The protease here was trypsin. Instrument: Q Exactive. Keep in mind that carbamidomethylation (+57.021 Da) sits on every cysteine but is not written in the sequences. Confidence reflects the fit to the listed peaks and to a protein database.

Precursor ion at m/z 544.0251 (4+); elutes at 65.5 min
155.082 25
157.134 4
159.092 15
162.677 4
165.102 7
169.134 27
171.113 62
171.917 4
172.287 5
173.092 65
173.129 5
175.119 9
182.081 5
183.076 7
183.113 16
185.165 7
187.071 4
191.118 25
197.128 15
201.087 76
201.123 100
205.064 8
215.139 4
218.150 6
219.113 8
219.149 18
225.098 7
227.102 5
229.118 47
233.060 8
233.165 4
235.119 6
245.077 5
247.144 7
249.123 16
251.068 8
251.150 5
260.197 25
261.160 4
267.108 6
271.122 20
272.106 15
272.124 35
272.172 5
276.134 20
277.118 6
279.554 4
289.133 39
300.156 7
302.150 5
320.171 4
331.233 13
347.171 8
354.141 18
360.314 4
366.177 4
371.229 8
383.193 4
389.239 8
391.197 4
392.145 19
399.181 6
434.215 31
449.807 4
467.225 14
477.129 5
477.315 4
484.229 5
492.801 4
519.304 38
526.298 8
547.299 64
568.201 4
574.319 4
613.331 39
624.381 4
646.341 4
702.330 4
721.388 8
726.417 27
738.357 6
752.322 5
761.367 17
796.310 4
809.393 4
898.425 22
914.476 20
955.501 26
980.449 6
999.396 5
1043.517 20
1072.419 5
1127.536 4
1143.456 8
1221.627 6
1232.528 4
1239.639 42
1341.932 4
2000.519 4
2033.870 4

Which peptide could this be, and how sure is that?
VAEAFQCKPVEGMLSHELK
Estimated probability: 99%

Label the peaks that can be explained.
260.20 y2 +LK; 389.24 y3 +E; 526.30 y4 +H; 613.33 y5 +S; 726.42 y6 +L; 914.48 y8 +GM; 1043.52 y9 +E; 1239.64 y11 +PV; 171.11 b2 +VA; 300.16 b3 +E; 371.23 y3-H2O; 1221.63 y11-H2O